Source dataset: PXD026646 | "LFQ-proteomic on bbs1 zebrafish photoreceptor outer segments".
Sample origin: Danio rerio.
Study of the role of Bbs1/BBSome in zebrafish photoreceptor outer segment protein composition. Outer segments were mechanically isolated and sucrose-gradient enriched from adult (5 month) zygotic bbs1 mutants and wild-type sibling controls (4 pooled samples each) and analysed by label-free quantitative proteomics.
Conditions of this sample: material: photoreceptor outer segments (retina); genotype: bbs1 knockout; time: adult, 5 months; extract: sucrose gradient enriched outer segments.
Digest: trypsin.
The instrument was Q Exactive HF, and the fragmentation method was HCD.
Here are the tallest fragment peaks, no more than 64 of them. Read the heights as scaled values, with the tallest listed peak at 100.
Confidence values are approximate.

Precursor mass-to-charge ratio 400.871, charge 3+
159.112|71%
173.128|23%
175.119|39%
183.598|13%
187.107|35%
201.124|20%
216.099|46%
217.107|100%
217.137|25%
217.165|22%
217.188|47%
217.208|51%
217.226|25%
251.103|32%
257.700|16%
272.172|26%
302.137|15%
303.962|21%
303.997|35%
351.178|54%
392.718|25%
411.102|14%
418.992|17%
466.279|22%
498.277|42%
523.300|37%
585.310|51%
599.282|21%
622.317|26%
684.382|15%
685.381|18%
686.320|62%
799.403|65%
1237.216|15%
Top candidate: SQSVDVSSVHR (confidence 99%)
Mods: none
Elemental formula: C48H81N17O19
Matched intensity: 24%
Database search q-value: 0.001
Species: Danio rerio
Measured neutral mass: 1199.591 Da
Order not fixed by the main ion series: S1-Q2, S3-V4, S8-H10
Annotated peaks: 175.119 = y1 | 216.099 = b2 | 302.137 = int(SVD) | 498.277 = y4 | 585.310 = y5 | 684.382 = y6 | 799.403 = y7